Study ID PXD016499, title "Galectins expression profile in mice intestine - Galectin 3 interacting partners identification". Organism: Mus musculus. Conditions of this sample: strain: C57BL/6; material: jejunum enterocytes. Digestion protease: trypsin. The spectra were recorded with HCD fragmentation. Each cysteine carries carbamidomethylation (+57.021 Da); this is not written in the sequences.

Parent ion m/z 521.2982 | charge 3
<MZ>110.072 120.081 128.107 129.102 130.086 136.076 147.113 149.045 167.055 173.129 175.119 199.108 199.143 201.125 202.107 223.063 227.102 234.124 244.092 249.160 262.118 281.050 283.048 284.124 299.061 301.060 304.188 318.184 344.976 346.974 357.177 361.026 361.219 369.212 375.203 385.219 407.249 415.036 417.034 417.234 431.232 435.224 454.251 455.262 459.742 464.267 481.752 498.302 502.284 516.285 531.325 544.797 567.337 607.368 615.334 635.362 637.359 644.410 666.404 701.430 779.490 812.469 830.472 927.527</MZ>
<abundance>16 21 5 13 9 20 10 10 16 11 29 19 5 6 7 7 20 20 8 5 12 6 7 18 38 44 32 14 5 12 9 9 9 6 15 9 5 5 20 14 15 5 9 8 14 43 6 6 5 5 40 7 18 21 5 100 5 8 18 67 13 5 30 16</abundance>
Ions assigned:
mz,ion
175.12,y1
361.22,y3
531.33,y5
644.41,y6
701.43,y7
830.47,y8
927.53,y9
464.27,y9++
385.22,b3
498.30,b4
635.36,b5
318.18,b5++
431.23,b7++
459.74,b8++
516.29,b9++
544.80,b10++
812.47,y8-H2O
455.26,y9-H2O++
201.13,a2
607.37,a5
199.11,internal PE-CO
227.10,internal PE
284.12,internal PEG
357.18,internal EGLG
407.25,internal RLH
110.07,immonium H
Putative peptide: LDRLHPEGLGLSVR
Confidence: near certain
Alternatives: nothing close
Modifications: none
Calculated mass: 1560.8736 Da
Mass error: -0.5 ppm
Share of listed intensity explained: 53%
Bonds covered: 10 of 13
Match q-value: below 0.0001
Organism: Mus musculus
Precursor neutral mass: 1560.873 Da
Order taken from the database: L1-R3, S12-V13